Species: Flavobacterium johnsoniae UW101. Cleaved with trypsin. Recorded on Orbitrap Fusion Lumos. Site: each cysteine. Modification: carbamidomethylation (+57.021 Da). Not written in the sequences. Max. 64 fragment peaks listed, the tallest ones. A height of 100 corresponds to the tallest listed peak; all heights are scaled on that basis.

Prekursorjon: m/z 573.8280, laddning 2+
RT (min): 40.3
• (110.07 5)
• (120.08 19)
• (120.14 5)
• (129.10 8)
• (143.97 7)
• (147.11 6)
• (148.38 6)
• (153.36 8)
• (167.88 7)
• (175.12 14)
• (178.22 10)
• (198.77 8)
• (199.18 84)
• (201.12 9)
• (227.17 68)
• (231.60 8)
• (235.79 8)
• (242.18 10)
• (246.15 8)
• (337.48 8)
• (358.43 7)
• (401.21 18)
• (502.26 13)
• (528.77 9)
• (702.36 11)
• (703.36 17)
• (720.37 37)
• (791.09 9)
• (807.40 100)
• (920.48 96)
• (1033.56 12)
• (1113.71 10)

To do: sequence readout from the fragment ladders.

Precursor neutral mass is 1145.641 Da (m/z 573.8280, charge state 2+).

y ions read from the C-terminal end; the starting point is water plus a proton (19.018):
y1 175.12: +156.10 = R
y3 401.21: +226.09 = perhaps E + P (order unknown)
y4 502.26: +101.05 = T
y6 720.37: +218.11 = perhaps A + F (order unknown)
y7 807.40: +87.03 = S
y8 920.48: +113.08 = L/I
y9 1033.56: +113.08 = L/I
From the last y ion to the intact peptide (MH+): 113.09 = L/I

What the steps support is LLLS[218.11 Da]T[226.09 Da]R; they leave the rest open. L stands for leucine or isoleucine, which have the same mass.

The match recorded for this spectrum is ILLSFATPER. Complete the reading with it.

The gap of 218.11 is FA, calculated 218.106.
The gap of 226.09 is PE, calculated 226.095.
The peptide's calculated mass is 1145.644 Da.

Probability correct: 0.99
Ions assigned:
y7 807.40
y8 920.48
a2 199.18
b2 227.17
y6 720.37
F immonium 120.08
y3 401.21
y1 175.12
y4 502.26
y9 1033.56
y6-H2O 702.36
int. LS 201.12